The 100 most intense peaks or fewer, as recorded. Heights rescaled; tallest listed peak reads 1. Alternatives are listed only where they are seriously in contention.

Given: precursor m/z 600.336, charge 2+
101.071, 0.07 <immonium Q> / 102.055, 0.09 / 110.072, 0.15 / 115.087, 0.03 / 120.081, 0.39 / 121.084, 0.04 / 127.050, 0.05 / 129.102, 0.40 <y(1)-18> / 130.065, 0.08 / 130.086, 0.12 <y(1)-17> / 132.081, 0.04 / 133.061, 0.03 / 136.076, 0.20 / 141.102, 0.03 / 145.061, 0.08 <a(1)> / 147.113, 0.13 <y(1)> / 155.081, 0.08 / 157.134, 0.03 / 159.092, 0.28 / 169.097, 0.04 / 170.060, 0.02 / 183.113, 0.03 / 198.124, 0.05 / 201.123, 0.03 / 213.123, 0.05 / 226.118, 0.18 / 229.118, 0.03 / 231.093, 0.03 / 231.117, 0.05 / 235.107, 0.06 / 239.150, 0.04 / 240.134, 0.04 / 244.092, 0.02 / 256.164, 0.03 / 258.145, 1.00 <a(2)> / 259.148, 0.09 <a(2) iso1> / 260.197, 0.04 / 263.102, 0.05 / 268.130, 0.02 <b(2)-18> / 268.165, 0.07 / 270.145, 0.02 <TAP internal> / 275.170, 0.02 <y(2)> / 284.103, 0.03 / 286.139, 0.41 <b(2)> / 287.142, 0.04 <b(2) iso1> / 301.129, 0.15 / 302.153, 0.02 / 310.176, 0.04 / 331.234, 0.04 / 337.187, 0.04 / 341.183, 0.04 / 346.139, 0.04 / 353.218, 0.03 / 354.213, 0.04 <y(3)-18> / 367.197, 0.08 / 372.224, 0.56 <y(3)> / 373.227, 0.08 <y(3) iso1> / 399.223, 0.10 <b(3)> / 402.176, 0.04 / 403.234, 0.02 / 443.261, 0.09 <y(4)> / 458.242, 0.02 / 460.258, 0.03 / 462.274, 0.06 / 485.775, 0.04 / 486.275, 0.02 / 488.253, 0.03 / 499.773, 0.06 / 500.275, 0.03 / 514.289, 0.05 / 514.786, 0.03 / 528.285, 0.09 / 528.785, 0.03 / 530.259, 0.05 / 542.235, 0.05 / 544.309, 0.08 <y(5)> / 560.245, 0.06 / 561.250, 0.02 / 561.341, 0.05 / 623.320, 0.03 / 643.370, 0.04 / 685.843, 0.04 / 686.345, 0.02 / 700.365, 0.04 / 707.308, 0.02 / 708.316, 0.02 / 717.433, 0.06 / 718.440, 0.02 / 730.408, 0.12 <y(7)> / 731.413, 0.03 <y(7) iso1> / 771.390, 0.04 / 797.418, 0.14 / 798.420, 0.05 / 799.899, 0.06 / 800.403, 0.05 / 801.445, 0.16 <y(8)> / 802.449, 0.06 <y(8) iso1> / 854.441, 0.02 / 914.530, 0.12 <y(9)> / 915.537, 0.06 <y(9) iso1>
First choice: (+57.02)-DLLASVTAPQK
How sure: medium
Could also be: D(+57.02)LLASVTAPQK [very low]
The doubt is over which residue is modified.
Organism: Bos taurus
Observed mass: 1198.657 Da

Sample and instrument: Organisms in this study: Homo sapiens and Mus musculus. Sample conditions: strain: Pan02 (pancreatic cancer cell line); material: exosomes from cell culture supernatant; extract: sequential ultracentrifugation, tryptic digest. Peptides were produced with trypsin as the protease. Fragmentation mode: HCD.